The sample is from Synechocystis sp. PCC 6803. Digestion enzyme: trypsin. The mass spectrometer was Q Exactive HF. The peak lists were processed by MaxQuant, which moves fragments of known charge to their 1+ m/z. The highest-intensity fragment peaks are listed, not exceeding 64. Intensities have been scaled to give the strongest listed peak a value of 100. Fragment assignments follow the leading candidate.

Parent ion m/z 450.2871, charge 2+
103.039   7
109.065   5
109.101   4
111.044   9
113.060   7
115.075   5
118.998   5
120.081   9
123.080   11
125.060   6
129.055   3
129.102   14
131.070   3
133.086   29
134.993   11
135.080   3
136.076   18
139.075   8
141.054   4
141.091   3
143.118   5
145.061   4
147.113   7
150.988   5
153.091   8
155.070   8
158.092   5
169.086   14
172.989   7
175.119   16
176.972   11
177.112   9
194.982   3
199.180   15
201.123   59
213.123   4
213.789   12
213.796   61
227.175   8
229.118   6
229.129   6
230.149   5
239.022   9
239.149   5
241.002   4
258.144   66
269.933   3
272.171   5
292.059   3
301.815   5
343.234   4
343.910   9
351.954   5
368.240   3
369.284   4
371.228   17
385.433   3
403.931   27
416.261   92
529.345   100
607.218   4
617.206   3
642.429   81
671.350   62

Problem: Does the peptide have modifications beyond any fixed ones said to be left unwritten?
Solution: Modifications to report: none.

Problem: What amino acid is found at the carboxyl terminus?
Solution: Arginine, symbol R.

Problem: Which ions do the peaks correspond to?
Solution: y1+ 175.119, y4+ 416.261, y5+ 529.345, y6+ 642.429, b2+ 145.061, b3+ 258.144, b4+ 371.228, y1-NH3+ 158.092, y2-NH3+ 229.129, a3+ 230.149, a4+ 343.234, int II-CO 199.180, int II 227.175

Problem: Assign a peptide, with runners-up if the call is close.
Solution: SGIILGLAR
Certainty: 0.99

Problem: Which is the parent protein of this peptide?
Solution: Uncharacterized protein slr0039 (slr0039, Q55458), residues 20 to 28.

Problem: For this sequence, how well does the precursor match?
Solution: Error in ppm: -0.4 (calculated m/z 450.2873).

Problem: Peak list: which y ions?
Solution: y1, y4, y5 and y6.